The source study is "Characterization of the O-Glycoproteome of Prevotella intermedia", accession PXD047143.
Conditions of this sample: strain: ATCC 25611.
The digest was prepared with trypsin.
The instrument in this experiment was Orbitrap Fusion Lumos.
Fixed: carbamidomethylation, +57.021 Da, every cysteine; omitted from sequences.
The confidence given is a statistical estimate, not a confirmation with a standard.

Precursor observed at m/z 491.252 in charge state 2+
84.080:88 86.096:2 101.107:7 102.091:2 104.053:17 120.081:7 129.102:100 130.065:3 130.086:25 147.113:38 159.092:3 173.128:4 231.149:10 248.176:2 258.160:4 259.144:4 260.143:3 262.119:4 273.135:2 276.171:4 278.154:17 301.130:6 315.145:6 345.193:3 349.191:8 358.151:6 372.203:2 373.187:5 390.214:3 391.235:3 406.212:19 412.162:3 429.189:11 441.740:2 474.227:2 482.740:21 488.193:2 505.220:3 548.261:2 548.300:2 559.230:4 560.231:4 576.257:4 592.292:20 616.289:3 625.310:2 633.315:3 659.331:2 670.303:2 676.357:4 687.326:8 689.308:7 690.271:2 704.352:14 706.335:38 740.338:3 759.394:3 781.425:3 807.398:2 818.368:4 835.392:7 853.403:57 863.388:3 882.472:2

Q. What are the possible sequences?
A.
1) KFNWGAMK (confidence 99%)

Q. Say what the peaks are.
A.
  129.10 y1-H2O
  84.08 imm(K-NH3)
  853.40 y7
  147.11 y1
  706.34 y6
  130.09 y1-NH3
  482.74 p-NH3²⁺
  592.29 y5
  406.21 y4
  278.15 y2
  104.05 imm(M)
  704.35 b6
  429.19 int. NWGA
  349.19 y3
  687.33 b6-NH3
  120.08 imm(F)
  101.11 a1
  689.31 y6-NH3
  835.39 b7
  358.15 int. NWG
  301.13 int. NW
  315.15 int. WGA
  373.19 b3-NH3
  276.17 b2
  258.16 b2-H2O
  676.36 a6
  262.12 int. FN
  259.14 b2-NH3
  818.37 b7-NH3
  260.14 y2-H2O
  633.32 b5
  390.21 b3
  159.09 imm(W)
  505.22 int. FNWG
  616.29 b5-NH3
  372.20 b3-H2O
  273.14 int. NW-CO
  807.40 a7
  248.18 a2

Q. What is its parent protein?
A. Peptidase (CTM50_07805, A0A246EVP6), residues 209 to 216; it is shared, with other genes numbering 11.

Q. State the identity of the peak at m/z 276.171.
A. m/z 276.171 is b2: the first 2 residues (KF), charge 1+.